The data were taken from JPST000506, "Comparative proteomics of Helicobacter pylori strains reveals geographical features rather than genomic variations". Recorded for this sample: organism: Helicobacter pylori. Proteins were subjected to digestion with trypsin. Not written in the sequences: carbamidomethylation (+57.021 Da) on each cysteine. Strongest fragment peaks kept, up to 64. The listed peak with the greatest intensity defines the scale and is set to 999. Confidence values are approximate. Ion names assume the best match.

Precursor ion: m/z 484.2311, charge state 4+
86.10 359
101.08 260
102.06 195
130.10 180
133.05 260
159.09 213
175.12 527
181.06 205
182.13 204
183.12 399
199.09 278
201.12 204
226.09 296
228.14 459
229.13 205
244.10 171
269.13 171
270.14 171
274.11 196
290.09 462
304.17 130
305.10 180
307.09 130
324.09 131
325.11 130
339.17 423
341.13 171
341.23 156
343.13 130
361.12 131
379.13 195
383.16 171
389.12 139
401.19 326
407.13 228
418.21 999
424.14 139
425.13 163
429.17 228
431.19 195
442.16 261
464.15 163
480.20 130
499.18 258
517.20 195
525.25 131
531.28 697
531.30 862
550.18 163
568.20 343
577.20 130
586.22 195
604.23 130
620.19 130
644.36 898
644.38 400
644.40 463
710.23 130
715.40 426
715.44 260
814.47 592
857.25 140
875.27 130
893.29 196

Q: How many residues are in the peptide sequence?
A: Residue count: 17.

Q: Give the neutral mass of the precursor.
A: 1932.895 Da, where the mass equals 4 times (m/z − 1.00728).

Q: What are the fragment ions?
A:
m/z 175.12: y1
m/z 304.17: y2
m/z 418.21: y3
m/z 531.28: y4
m/z 644.38: y5
m/z 715.40: y6
m/z 814.47: y7
m/z 244.10: b2
m/z 517.20: b5
m/z 604.23: b6
m/z 893.29: b8
m/z 401.19: y3-NH3
m/z 226.09: b2-H2O
m/z 442.16: b4-H2O
m/z 499.18: b5-H2O
m/z 586.22: b6-H2O
m/z 875.27: b8-H2O
m/z 274.11: int DTG
m/z 305.10: int GSC
m/z 341.23: int LLN

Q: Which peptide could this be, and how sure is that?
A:
1. ENDTGSCEVQVALLNER	near certain, 99%

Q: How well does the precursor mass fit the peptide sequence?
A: Against the calculated m/z of 484.2285, the error is +5.5 ppm.